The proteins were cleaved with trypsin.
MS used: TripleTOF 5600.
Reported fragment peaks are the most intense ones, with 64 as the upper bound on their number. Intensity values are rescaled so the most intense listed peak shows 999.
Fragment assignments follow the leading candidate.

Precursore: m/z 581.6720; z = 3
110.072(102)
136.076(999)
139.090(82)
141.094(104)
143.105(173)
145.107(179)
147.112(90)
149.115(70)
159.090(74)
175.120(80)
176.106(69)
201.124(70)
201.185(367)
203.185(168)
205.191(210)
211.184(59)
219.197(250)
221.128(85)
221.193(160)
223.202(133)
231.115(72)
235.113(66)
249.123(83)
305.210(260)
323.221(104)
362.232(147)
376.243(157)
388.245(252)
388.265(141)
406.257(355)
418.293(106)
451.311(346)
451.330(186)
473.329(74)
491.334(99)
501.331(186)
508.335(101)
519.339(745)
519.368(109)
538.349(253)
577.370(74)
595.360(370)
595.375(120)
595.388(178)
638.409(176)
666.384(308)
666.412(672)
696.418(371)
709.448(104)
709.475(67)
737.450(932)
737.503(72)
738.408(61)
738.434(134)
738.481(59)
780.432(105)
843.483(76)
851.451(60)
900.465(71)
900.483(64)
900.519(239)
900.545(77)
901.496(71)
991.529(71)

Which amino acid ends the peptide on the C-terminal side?
Residue: lysine (K).

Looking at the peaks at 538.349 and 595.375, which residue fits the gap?
Difference 57.026, in line with glycine (G) (residue mass 57.021).

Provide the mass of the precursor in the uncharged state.
In daltons, 1741.994, from (m/z − 1.00728) × 3.

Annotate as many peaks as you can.
y1 +K[iTRAQ8plex] 451.311 | y2 +S 538.349 | y3 +G 595.375 | y4 +T 696.418 | y5 +F 843.483 | b1 +[iTRAQ8plex]-T 406.257 | b2 +I 519.339 | b3 +F 666.412 | b4 +A 737.450 | b5 +Y 900.519 | y3-H2O 577.370 | b2-H2O 501.331 | a3 638.409 | internal FT-CO 221.128 | internal FT 249.123 | imm. Y 136.076 | cleaved tag 305.210

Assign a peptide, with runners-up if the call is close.
1. [iTRAQ8plex]-TIFAYFTGSK[iTRAQ8plex]	0.99

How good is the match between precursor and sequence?
The error is +4.4 ppm, given a calculated m/z of 581.6694.

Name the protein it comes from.
Thioredoxin domain-containing protein 17 (TXNDC17, A0ABI8ADY3), residues 26 to 35.

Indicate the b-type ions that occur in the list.
b1, b2, b3, b4 and b5.